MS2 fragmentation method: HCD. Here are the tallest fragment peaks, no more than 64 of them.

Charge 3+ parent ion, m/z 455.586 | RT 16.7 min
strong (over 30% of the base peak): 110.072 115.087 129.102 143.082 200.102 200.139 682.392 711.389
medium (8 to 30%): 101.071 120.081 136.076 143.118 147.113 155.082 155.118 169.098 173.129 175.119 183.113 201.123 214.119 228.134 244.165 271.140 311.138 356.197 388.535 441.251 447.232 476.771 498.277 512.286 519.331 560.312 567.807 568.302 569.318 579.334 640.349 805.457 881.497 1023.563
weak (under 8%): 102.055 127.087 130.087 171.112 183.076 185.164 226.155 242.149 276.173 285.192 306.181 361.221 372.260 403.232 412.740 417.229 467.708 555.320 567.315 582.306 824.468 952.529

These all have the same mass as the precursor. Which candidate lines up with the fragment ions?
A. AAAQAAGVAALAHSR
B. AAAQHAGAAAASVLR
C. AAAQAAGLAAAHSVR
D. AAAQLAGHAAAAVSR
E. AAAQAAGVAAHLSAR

Answer C: AAAQAAGLAAAHSVR. Matched b and y ions per candidate: 13 for A, 5 for B, 17 for C, 6 for D and 13 for E.

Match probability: 99%
Fragment annotation:
- y1, 175.119
- y3, 361.221
- y4, 498.277
- y5, 569.318
- y6, 640.349
- y7, 711.389
- y7^2+, 356.197
- y8, 824.468
- y8^2+, 412.740
- y9, 881.497
- y9^2+, 441.251
- y10, 952.529
- y10^2+, 476.771
- y11, 1023.563
- y11^2+, 512.286
- b2, 143.082
- b3, 214.119
- y12-H2O^2+, 567.315
- y12-NH3^2+, 567.807
- a2, 115.087
- AAG internal, 200.102
- AGL internal, 242.149
- AAQ internal, 271.140
- imm(Q), 101.071
- imm(H), 110.072